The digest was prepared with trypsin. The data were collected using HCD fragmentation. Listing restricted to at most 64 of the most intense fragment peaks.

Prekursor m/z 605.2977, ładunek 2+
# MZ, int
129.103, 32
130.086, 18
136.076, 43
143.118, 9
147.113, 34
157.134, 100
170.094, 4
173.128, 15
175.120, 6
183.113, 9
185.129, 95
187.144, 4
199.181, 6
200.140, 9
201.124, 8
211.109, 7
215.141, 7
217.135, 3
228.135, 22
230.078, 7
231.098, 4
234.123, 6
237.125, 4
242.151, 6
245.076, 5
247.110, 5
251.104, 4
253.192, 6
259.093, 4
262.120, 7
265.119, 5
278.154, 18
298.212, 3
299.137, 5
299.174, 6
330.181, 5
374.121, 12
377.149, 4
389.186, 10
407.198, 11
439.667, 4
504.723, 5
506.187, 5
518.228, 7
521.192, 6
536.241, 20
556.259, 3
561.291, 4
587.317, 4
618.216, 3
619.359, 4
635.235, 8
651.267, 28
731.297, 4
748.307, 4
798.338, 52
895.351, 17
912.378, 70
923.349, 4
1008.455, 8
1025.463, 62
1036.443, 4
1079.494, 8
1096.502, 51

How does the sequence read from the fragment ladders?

The precursor ion (m/z 605.2977, charge 2+) has a neutral mass of 1208.581 Da.

Start at 19.018 (water plus a proton) and follow the y series from the C-terminus:
y1 147.113: +128.095 = K
y2 278.154: +131.041 = M
y3 407.198: +129.044 = E
y4 536.241: +129.043 = E
y5 651.267: +115.026 = D
y6 798.338: +147.071 = F
y7 912.378: +114.040 = N
y8 1025.463: +113.085 = L/I
y9 1096.502: +71.039 = A
Interval from the last y ion to the full peptide (MH+): 113.09 = L/I

In the b series, reading runs from the N-terminus and begins at a proton (1.007):
b2 185.129: +184.122 = a gap that could be A + L/I
b3 298.212: +113.083 = L/I

Matched peptide: IALNFDEEMK. Calculated mass: 1208.575 Da. The ladders do not distinguish L from I.

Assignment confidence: secure
Marked peaks:
y1-H2O	129.103
y1-NH3	130.086
y1	147.113
a2	157.134
b2	185.129
internal LN-CO	200.140
internal LN	228.135
internal EE-CO	231.098
internal NF-CO	234.123
internal DE	245.076
internal EE	259.093
internal NF	262.120
y2	278.154
b3	298.212
internal ALN	299.174
internal DEE	374.121
internal NFD	377.149
y3-H2O	389.186
y3	407.198
y8-NH3^2	504.723
internal NFDE	506.187
y4-H2O	518.228
internal FDEE	521.192
y4	536.241
y5	651.267
y6	798.338
y7-NH3	895.351
y7	912.378
y8	1025.463
y9	1096.502